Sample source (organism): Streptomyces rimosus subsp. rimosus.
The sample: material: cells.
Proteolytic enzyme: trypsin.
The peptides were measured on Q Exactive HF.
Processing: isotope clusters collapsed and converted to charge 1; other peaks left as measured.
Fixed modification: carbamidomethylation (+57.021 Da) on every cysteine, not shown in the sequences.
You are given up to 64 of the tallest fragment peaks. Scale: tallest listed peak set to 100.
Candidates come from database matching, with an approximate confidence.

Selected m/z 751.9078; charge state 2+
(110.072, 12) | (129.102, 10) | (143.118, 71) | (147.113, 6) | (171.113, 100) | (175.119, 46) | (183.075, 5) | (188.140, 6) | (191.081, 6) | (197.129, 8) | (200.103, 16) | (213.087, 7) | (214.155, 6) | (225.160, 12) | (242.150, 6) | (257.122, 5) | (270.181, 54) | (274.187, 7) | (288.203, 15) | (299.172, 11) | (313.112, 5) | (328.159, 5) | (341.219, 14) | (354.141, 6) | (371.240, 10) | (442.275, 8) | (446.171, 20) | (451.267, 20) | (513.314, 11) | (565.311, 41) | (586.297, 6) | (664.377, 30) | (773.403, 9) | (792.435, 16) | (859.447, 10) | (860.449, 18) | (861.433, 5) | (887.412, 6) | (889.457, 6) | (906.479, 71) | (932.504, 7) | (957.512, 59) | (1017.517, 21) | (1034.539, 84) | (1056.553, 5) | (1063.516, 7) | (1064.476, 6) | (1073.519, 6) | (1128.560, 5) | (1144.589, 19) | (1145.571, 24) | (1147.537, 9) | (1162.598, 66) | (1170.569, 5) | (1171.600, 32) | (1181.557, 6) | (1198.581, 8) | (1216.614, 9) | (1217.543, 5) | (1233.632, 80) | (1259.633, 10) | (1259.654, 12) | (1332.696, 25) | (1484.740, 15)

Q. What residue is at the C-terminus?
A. Arginine, symbol R.

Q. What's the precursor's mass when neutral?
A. 1501.801 Da, found by subtracting 1.00728 from the m/z and multiplying the difference by 2.

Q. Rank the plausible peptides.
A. AVVAQQNQVNYIR
Match confidence: 0.99
Next best: none

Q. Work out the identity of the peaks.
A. 175.119: y1 | 288.203: y2 | 451.267: y3 | 565.311: y4 | 664.377: y5 | 792.435: y6 | 906.479: y7 | 1034.539: y8 | 1162.598: y9 | 1233.632: y10 | 1332.696: y11 | 171.113: b2 | 270.181: b3 | 341.219: b4 | 889.457: y7-NH3 | 1017.517: y8-NH3 | 1145.571: y9-NH3 | 1216.614: y10-NH3 | 1198.581: b11-NH3 | 143.118: a2 | 200.103: int(AQ) | 257.122: int(QQ) | 299.172: int(VAQ) | 328.159: int(AQQ)